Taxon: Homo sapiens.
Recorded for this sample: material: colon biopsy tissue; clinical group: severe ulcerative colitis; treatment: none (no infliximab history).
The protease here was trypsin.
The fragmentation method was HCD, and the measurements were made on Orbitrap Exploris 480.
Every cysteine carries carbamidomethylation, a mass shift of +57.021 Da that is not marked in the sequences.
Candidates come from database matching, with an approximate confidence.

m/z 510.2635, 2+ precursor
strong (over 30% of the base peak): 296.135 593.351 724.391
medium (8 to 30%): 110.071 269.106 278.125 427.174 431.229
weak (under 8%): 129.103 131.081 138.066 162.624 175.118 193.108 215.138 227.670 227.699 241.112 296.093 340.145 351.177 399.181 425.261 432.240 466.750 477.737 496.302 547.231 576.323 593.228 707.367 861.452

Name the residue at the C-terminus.
R, that is, arginine.

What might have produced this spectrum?
SAHMPAHLR (confident, 99%)

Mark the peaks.
593.351 [y5], 296.135 [b3], 724.391 [y6], 110.071 [imm. H], 431.229 [y7^2], 269.106 [int(HM)], 278.125 [b3-18], 427.174 [b4], 576.323 [y5-17], 861.452 [y7], 175.118 [y1], 399.181 [a4], 241.112 [int(HM-28)], 466.750 [y8^2], 131.081 [a2], 340.145 [int(AHM)], 707.367 [y6-17], 496.302 [y4], 425.261 [y3]

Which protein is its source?
Marginal zone B- and B1-cell-specific protein (MZB1, Q8WU39), residues 41 to 49.

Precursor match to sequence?
Theory gives m/z 510.2638; the error is then -0.6 ppm.

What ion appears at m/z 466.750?
Peak m/z 466.750 -> y8^2: the last 8 residues (AHMPAHLR), charge 2+.

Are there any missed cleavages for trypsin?
No.